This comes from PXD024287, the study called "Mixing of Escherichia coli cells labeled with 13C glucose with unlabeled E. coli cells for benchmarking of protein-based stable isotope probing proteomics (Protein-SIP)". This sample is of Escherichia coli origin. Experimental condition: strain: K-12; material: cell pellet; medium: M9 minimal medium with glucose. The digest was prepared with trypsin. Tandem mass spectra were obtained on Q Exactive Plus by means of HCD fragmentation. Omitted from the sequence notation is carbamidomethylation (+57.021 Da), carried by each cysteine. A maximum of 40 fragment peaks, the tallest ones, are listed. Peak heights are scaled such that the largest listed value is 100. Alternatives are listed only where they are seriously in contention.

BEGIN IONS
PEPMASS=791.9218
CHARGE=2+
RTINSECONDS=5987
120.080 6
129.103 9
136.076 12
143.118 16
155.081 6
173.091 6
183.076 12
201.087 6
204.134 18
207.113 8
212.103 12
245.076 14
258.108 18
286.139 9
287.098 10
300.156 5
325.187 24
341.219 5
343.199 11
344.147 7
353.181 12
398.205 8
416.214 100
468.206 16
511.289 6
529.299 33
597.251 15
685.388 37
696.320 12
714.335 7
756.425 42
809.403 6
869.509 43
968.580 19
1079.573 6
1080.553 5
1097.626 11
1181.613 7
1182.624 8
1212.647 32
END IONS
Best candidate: EAGIDEVIAGVLPDGK (firm)
PTMs: none
Theoretical neutral mass: 1581.8250 Da
Error: +2.6 ppm
Matched intensity: 79%
Backbone bonds with an ion: 11 of 15
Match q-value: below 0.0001
What each peak is: 129.103 (y1-H2O), 173.091 (a2), 183.076 (b2-H2O), 201.087 (b2), 204.134 (y2), 245.076 (DE internal), 258.108 (b3), 286.139 (GID internal), 341.219 (VIAG internal), 344.147 (DEV internal), 353.181 (b4-H2O), 398.205 (y4-H2O), 416.214 (y4), 468.206 (b5-H2O), 511.289 (y5-H2O), 529.299 (y5), 597.251 (b6-H2O), 685.388 (y7), 696.320 (b7-H2O), 714.335 (b7), 756.425 (y8), 809.403 (b8-H2O), 869.509 (y9), 968.580 (y10), 1097.626 (y11), 1212.647 (y12)